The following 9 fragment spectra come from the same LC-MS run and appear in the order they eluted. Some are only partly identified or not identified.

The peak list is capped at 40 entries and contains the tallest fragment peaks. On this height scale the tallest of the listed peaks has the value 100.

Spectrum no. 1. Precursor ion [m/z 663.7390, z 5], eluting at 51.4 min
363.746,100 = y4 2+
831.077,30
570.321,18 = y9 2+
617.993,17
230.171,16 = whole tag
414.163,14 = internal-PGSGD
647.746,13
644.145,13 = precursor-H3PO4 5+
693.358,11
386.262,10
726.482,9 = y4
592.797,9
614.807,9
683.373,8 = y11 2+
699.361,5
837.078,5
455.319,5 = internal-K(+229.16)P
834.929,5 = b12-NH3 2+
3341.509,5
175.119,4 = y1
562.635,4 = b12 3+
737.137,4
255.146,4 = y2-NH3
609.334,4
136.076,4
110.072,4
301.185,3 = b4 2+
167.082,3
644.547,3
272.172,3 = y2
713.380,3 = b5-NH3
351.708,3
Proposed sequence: (+229.16)-GASREPGEEADK(+229.16)PS(+79.97)PEPGSGDPK(+229.16)PR
Posterior probability: 90%
Other candidates: nothing close
PTMs: a TMT 6/10/11-plex tag on the N-terminus, a TMT 6/10/11-plex tag on K12, phosphorylation on S14 and a TMT 6/10/11-plex tag on K23
Mass error: +1.1 ppm
Cleavages seen: 7 of 24

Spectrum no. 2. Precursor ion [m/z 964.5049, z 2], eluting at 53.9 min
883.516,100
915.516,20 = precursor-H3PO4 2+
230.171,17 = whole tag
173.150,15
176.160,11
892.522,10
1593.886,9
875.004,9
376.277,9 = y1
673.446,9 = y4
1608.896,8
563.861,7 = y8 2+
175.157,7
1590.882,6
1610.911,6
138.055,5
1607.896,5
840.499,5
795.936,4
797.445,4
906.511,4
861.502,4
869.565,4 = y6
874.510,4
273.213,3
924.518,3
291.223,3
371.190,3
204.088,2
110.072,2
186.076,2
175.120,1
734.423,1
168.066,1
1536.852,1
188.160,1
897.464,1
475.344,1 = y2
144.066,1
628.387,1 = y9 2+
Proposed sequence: (+229.16)-S(+79.97)M(+15.99)EETRPVPTVK(+229.16)
Posterior probability: 95%
Other candidates: (+229.16)-SM(+15.99)EET(+79.97)RPVPTVK(+229.16), probability 5%
These differ only in where the modification sits.
PTMs: a TMT 6/10/11-plex tag on the N-terminus, phosphorylation on S1, oxidation on M2 and a TMT 6/10/11-plex tag on K12
Mass error: +3.2 ppm
Cleavages seen: 6 of 11

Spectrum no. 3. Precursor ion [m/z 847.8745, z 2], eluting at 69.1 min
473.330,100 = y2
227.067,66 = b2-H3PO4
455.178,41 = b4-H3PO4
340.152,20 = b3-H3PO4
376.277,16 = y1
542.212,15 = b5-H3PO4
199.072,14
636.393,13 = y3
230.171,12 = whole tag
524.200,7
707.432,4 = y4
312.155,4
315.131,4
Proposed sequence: (+42.01)-S(+79.97)DLDSSSSSAYPK(+229.16)
Posterior probability: 98%
Other candidates: nothing close
PTMs: acetylation on the N-terminus, phosphorylation on S1 and a TMT 6/10/11-plex tag on K13
Mass error: +3.4 ppm
Cleavages seen: 4 of 12

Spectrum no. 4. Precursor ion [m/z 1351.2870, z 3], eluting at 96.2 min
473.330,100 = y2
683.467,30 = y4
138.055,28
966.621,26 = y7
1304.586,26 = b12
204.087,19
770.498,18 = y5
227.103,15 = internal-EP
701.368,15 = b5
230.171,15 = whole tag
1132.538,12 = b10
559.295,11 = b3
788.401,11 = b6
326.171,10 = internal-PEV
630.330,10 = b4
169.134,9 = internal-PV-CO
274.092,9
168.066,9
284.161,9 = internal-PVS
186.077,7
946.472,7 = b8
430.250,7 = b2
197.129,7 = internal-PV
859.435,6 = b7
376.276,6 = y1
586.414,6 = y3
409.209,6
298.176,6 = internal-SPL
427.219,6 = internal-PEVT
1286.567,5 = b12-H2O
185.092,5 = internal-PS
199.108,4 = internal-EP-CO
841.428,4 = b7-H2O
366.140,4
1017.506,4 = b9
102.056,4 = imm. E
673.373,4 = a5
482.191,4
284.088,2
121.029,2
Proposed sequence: (+229.16)-AEEAASASADGDPSGEEEEPEVTSS(+79.97)DTGAPVSPLPK(+229.16)
Posterior probability: 20%
Other candidates: (+229.16)-AEEAASASADGDPSGEEEEPEVTSSDT(+79.97)GAPVSPLPK(+229.16), probability 20%; (+229.16)-AEEAASASADGDPS(+79.97)GEEEEPEVTSSDTGAPVSPLPK(+229.16), probability 20%; (+229.16)-AEEAASASADGDPSGEEEEPEVTS(+79.97)SDTGAPVSPLPK(+229.16), probability 20%; something else, probability 20%
These differ only in where the modification sits.

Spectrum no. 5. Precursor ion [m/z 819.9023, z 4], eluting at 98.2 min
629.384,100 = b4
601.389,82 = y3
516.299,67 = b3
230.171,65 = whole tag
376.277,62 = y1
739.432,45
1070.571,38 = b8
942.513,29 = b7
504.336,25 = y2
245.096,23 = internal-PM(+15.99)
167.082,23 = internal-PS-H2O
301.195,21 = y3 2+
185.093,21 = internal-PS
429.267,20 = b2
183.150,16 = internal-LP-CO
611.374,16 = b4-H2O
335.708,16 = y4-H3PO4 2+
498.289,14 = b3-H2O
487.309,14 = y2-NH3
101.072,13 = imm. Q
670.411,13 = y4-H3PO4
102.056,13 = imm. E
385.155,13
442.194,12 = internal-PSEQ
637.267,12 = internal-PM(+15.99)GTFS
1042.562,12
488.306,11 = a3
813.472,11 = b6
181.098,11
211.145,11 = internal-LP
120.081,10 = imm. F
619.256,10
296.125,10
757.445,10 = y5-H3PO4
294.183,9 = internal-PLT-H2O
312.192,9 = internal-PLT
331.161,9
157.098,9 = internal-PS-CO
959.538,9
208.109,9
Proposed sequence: (+229.16)-AQSLPSEQPM(+15.99)GTFSPLTTSDTSS(+79.97)PQK(+229.16)
Posterior probability: 90%
Other candidates: nothing close
PTMs: a TMT 6/10/11-plex tag on the N-terminus, oxidation on M10, phosphorylation on S23 and a TMT 6/10/11-plex tag on K26
Mass error: +3.9 ppm
Cleavages seen: 9 of 25

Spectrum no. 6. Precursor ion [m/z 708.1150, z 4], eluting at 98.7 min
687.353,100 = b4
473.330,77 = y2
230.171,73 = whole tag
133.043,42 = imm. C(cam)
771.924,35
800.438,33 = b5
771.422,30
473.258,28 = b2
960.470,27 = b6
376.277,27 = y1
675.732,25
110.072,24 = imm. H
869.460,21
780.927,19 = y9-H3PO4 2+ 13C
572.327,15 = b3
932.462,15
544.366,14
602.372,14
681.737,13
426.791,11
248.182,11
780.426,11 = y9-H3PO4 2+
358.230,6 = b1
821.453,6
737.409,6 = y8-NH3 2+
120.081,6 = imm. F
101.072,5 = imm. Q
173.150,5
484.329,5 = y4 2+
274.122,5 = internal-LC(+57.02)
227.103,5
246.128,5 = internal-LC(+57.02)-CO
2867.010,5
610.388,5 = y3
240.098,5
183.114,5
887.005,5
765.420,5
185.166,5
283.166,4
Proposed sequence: (+229.16)-QDVDLC(+57.02)LVS(+79.97)SC(+57.02)EFK(+229.16)HPK(+229.16)
Posterior probability: 50%
Other candidates: (+229.16)-QDVDLC(+57.02)LVSS(+79.97)C(+57.02)EFK(+229.16)HPK(+229.16), probability 50%
These differ only in where the modification sits.

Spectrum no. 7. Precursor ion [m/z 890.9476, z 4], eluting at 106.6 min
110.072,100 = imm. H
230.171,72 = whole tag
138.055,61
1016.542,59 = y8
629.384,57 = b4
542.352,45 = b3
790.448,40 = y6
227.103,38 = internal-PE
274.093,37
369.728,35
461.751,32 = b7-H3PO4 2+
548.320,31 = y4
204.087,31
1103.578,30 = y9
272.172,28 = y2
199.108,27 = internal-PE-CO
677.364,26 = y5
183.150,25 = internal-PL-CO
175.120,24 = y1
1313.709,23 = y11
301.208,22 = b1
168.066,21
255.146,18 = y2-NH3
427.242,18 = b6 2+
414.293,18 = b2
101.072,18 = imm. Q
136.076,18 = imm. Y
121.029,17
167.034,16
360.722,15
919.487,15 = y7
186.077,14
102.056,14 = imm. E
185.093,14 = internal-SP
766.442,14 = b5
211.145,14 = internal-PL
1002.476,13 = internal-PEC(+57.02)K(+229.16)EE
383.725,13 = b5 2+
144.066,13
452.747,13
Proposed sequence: (+229.16)-ALQSHSS(+79.97)PEC(+57.02)K(+229.16)EEPEPLSPELEYIPR
Posterior probability: 95%
Other candidates: (+229.16)-ALQSHS(+79.97)SPEC(+57.02)K(+229.16)EEPEPLSPELEYIPR, probability 5%
These differ only in where the modification sits.
PTMs: a TMT 6/10/11-plex tag on the N-terminus, phosphorylation on S7, carbamidomethylation on C10 and a TMT 6/10/11-plex tag on K11
Mass error: +8.5 ppm
Cleavages seen: 15 of 25

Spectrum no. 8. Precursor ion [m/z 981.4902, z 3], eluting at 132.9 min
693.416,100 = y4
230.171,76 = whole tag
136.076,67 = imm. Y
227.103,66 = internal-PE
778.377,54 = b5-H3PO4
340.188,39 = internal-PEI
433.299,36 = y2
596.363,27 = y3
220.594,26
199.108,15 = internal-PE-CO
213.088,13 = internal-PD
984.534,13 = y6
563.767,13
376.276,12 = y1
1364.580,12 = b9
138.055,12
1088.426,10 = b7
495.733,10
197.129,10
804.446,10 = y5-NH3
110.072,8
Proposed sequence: (+229.16)-TFC(+57.02)GT(+79.97)PDYIAPEIIAYQPYGK(+229.16)
Posterior probability: 80%
Other candidates: (+229.16)-T(+79.97)FC(+57.02)GTPDYIAPEIIAYQPYGK(+229.16), probability 5%
These differ only in where the modification sits.

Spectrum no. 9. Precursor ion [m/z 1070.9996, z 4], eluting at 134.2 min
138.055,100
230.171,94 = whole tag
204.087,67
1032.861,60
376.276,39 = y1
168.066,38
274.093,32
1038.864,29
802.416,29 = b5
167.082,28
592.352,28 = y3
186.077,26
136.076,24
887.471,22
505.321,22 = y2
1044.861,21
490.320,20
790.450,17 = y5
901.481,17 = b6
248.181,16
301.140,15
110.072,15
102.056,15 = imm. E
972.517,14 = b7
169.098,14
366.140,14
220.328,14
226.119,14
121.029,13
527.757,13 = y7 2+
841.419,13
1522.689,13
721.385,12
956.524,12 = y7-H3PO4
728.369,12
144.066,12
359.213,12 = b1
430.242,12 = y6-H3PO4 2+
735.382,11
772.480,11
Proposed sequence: (+229.16)-ELNSEVASETESTVDSEFSRPQFEDLAPS(+79.97)PTSEK(+229.16)
Posterior probability: 90%
Other candidates: nothing close
PTMs: a TMT 6/10/11-plex tag on the N-terminus, phosphorylation on S29 and a TMT 6/10/11-plex tag on K34
Mass error: -5.7 ppm
Cleavages seen: 9 of 33

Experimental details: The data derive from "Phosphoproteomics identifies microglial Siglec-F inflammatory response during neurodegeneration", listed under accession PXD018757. The sample is from Mus musculus. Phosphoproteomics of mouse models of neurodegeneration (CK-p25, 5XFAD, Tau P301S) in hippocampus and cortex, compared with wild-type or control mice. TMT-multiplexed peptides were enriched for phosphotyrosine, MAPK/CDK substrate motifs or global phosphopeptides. Sample conditions: method: TMT labelled, phosphopeptide enrichment, LC-MS/MS. Enzyme: trypsin. For these spectra the fragmentation method was HCD.